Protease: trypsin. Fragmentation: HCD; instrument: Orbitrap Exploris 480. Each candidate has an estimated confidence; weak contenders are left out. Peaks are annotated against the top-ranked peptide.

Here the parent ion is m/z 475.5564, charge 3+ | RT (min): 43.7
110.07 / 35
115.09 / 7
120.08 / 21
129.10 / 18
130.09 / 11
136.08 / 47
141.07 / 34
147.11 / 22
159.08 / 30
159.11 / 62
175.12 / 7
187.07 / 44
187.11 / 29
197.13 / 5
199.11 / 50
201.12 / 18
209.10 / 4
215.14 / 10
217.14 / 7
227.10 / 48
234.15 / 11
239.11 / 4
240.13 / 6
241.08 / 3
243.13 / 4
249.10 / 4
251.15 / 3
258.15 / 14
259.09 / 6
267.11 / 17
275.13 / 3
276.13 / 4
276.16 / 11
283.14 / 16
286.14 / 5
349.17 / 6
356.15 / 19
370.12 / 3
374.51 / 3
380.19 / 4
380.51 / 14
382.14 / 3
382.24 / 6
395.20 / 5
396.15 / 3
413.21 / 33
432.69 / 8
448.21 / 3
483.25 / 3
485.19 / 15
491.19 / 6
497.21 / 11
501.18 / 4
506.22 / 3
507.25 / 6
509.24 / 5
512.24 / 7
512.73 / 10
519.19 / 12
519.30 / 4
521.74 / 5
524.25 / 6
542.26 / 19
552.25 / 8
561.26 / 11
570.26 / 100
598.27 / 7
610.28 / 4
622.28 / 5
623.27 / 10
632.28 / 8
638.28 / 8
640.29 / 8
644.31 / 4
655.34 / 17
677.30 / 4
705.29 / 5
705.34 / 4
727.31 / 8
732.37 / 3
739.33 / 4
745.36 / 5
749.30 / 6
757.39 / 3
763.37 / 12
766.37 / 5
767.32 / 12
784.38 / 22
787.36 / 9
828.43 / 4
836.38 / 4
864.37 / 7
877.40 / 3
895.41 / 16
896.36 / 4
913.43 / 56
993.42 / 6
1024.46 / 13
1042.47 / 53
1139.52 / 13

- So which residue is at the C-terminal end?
  The residue is lysine (K).

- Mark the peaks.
  - 147.11: y1
- 276.16: y2
- 413.21: y3
- 542.26: y4
- 655.34: y5
- 784.38: y6
- 913.43: y7
- 1042.47: y8
- 521.74: y8^2
- 1139.52: y9
- 570.26: y9^2
- 380.51: y9^3
- 187.07: b2
- 286.14: b3
- 512.24: b5
- 129.10: y1-H2O
- 130.09: y1-NH3
- 395.20: y3-H2O
- 524.25: y4-H2O
- 766.37: y6-H2O
- 895.41: y7-H2O
- 448.21: y7-H2O^2
- 1024.46: y8-H2O
- 512.73: y8-H2O^2
- 561.26: y9-H2O^2
- 623.27: b6-H2O
- 159.08: a2
- 258.15: a3
- 197.13: int VP
- 199.11: int PE-CO
- 215.14: int EL-CO
- 227.10: int PE
- 239.11: int EH-CO
- 241.08: int EE-H2O
- 243.13: int EL
- 249.10: int EH-H2O
- 259.09: int EE
- 267.11: int EH
- 356.15: int PEE
- 380.19: int LEH
- 396.15: int EHE
- 485.19: int PEEE
- 509.24: int ELEH
- 598.27: int PEEEL
- 727.31: int PEEELE
- 110.07: immonium H

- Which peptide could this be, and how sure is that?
  ADVPEEELEHEK, 99%